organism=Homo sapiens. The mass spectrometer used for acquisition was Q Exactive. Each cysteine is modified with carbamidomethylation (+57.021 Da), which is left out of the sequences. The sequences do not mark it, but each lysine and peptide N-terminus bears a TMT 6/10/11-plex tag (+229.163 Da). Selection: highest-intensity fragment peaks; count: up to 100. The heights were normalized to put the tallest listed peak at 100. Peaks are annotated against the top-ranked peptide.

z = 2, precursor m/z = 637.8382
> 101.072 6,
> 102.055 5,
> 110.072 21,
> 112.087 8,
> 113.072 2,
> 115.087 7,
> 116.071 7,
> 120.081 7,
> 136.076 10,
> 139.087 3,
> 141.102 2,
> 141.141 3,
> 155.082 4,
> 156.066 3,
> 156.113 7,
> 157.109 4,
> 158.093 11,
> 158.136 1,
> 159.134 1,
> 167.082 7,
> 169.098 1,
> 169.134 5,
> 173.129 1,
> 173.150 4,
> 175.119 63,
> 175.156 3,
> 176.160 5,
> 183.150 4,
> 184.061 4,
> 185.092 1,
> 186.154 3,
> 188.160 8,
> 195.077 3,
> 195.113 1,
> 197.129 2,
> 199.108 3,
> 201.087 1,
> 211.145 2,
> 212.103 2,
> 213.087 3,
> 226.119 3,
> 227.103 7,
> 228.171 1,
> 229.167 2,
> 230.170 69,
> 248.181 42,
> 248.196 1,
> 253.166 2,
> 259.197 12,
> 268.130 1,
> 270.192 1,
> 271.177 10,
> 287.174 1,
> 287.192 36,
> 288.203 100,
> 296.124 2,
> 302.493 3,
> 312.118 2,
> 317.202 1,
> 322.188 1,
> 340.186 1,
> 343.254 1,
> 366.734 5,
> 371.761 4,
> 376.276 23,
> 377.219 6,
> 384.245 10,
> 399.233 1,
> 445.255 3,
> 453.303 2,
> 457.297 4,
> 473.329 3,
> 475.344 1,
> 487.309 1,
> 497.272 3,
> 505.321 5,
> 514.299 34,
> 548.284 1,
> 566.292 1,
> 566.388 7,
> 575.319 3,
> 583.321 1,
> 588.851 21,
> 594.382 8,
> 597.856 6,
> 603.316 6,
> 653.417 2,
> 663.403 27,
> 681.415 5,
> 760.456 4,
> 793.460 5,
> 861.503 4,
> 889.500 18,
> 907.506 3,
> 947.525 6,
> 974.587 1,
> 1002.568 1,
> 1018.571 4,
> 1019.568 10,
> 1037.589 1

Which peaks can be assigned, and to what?
ion	m/z
y1	175.12
y2	288.20
y4	514.30
b1	287.19
b2	384.25
b4	594.38
y1-H2O	157.11
y1-NH3	158.09
y2-H2O	270.19
y2-NH3	271.18
y3-H2O	399.23
y4-NH3	497.27
y5-H3PO4	583.32
y7-H3PO4	793.46
b5-H3PO4	663.40
b6-H3PO4	760.46
b7-H3PO4	889.50
a1	259.20
a3	453.30
a4	566.39
precursor-H3PO4 2+	588.85
int. PL-CO	183.15
int. PP	195.11
int. PE-CO	199.11
int. PL	211.15
int. PE	227.10
int. PEI	340.19
imm. E	102.06
imm. R-NH3	112.09
cleaved tag	230.17

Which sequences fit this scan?
GPPLS(ph)PEIR [confident, 99%]

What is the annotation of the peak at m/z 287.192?
m/z 287.192 is labelled b1, which refers to the first residue (G), charge 1+.

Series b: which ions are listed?
b1, b2 and b4.

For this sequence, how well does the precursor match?
The error is -1.3 ppm, given a calculated m/z of 637.8390.